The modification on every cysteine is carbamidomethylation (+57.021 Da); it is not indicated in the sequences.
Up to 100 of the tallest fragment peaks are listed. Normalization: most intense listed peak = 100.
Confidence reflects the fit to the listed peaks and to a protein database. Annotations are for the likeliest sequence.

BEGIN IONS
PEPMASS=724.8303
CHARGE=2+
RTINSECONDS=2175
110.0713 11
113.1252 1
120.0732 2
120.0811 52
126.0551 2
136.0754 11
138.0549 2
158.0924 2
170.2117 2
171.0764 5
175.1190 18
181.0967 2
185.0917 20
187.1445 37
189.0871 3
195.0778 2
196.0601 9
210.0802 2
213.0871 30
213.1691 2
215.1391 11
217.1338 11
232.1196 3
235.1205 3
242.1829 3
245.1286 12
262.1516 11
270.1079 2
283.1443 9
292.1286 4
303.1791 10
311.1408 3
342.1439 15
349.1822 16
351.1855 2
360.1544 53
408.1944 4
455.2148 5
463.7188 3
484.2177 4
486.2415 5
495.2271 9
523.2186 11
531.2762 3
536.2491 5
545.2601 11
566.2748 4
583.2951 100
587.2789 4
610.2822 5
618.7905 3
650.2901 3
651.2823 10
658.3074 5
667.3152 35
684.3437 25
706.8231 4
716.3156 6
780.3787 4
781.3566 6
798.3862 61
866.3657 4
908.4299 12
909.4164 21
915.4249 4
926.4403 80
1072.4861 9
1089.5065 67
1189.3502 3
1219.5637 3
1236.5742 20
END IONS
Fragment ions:
y1 +R 175.1190
y2 +S 262.1516
y3 +S 349.1822
y4 +H 486.2415
y5 +P 583.2951
y6 +T 684.3437
y7 +N 798.3862
y8 +Q 926.4403
y9 +Y 1089.5065
y9 2+ 545.2601
y10 +F 1236.5742
y10 2+ 618.7905
y11 2+ +P 667.3152
b2 +DP 213.0871
b3 +F 360.1544
b4 +Y 523.2186
b5 +Q 651.2823
b7 +NT 866.3657
y1-NH3 158.0924
y5-NH3 566.2748
y7-H2O 780.3787
y7-NH3 781.3566
y8-H2O 908.4299
y8-NH3 909.4164
y8-NH3 2+ 455.2148
y9-NH3 1072.4861
y9-H2O 2+ 536.2491
y10-NH3 2+ 610.2822
y11-H2O 2+ 658.3074
b2-H2O 195.0778
b3-H2O 342.1439
a2 185.0917
a4 495.2271
p-NH3 2+ 716.3156
PF-CO internal 217.1338
PH internal 235.1205
PF internal 245.1286
FY-CO internal 283.1443
YQ internal 292.1286
FY internal 311.1408
PFY internal 408.1944
PFYQN internal 650.2901
imm H 110.0713
imm F 120.0811
imm Y 136.0754
Top candidate: DPFYQNTPHSSR
Chance of being right: 99%
Calculated mass: 1447.6480 Da | Precursor error: -1.4 ppm | Backbone bonds with an ion: 11 of 11 | Organism: Homo sapiens | Neutral mass: 1447.646 Da | Order not shown by the fragments: none

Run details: Species: Homo sapiens. Fragmented using HCD.